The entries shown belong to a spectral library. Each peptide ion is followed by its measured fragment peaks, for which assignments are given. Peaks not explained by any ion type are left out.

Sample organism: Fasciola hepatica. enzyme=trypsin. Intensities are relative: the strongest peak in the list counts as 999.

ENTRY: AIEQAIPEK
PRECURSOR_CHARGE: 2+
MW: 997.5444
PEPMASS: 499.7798
147.113:58 (y1),157.132:285 (a2),185.129:206 (b2),258.142:44 (y2-H2O)
311.134:102 (int. EQA-H2O),314.170:58 (b3),329.145:102 (int. EQA),373.205:999 (y3)
424.223:131 (b4-H2O),486.292:189 (y4),513.270:163 (b5),609.318:44 (b6-NH3)
685.394:293 (y6),797.411:29 (y7-NH3),814.428:919 (y7),927.513:73 (y8)
How sure: 0.99

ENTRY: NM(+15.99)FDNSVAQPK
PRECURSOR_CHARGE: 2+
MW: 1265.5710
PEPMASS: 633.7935
244.161:921 (y2),245.057:160 (b2-NH3),262.090:999 (b2),372.221:391 (y3)
542.330:352 (y5),629.367:211 (y6),743.411:281 (y7)
How sure: 0.99

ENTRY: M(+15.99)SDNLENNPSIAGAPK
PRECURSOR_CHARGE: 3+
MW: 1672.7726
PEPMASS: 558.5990
129.100:200 (y1-H2O),244.168:200 (y2),370.718:736 (y8++),372.221:500 (y4)
443.260:999 (y5),464.143:300 (b4),552.928:801 (prec-NH3+++),556.352:500 (y6)
577.228:899 (b5),643.366:830 (y7),803.301:300 (b7-NH3),820.317:327 (b7)
917.328:526 (b8-NH3),934.362:300 (b8),968.507:400 (y10)
How sure: 0.99